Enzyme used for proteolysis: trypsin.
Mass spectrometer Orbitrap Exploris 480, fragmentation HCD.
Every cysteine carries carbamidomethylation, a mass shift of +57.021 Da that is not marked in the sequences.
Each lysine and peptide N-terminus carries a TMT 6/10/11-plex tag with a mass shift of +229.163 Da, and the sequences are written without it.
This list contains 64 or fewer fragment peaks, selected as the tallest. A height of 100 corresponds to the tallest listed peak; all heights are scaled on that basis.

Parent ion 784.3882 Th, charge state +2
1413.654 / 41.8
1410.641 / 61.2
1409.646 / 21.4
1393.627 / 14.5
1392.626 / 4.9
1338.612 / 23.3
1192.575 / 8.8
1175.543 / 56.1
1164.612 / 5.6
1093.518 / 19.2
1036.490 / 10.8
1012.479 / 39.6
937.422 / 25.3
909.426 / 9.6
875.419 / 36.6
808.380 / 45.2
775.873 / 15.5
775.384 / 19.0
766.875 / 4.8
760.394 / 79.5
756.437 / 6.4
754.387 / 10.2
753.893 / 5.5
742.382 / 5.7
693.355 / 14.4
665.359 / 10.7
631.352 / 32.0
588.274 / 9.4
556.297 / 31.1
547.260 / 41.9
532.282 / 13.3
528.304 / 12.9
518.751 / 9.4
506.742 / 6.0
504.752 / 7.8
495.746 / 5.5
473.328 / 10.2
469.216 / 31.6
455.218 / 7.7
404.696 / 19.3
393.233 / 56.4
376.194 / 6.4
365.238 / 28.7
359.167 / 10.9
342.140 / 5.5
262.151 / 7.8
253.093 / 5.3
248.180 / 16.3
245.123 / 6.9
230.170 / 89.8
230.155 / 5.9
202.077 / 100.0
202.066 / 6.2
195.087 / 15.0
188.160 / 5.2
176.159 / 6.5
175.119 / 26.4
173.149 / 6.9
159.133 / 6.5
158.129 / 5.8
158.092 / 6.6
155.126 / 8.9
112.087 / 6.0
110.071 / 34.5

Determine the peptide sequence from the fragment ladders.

Neutral precursor mass: 1566.762 Da, from m/z 784.3882 at charge 2+.

y ions: C-terminus first, starting mass water plus a proton (19.018):
y1 175.119: +156.101 = R
y2 262.151: +87.032 = S
y3 376.194: +114.043 = N
y? 532.282: +156.088 = a gap that could be R, or G + V
y? 631.352: +99.070 = V
y? 760.394: +129.042 = E
y? 875.419: +115.025 = D
y? 1012.479: +137.060 = H
y? 1175.543: +163.064 = Y
Subtract the last y ion from the whole peptide (MH+): 392.23 = Y with the terminal +229.16

b fragments, read from the N-terminus, starting with one proton (1.007):
b1 393.233: +392.226 = Y with the terminal +229.16
b2 556.297: +163.064 = Y
b3 693.355: +137.058 = H
b4 808.380: +115.025 = D
b5 937.422: +129.042 = E
b6 1036.490: +99.068 = V
b7 1093.518: +57.028 = G
b8 1192.575: +99.057 = V
Going from the last b ion to the whole peptide (MH+ minus water): 357.18 = an unread stretch

Spectrum assigned to YYHDEVGVNSR (calc. 1566.763 Da).

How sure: 99%
Assignments:
ion	m/z
cleaved tag	230.170
y(7)	760.394
b(1)	393.233
y(10)	1175.543
b(4)	808.380
b(7)^2	547.260
y(9)	1012.479
y(8)	875.419
immonium H	110.071
y(6)	631.352
b(5)^2	469.216
b(2)	556.297
a(1)	365.238
y(1)	175.119
b(5)	937.422
b(7)	1093.518
p-H2O^2	775.384
p-NH3^2	775.873
b(3)	693.355
y(5)	532.282
a(2)	528.304
y(3)-NH3	359.167
b(6)	1036.490
a(3)	665.359
a(5)	909.426
y(10)^2	588.274
b(6)^2	518.751
b(8)	1192.575
y(2)	262.151
y(2)-NH3	245.123
y(1)-NH3	158.092
y(3)	376.194
y(9)^2	506.742
immonium R-NH3	112.087
y(7)-H2O	742.382
HD internal	253.093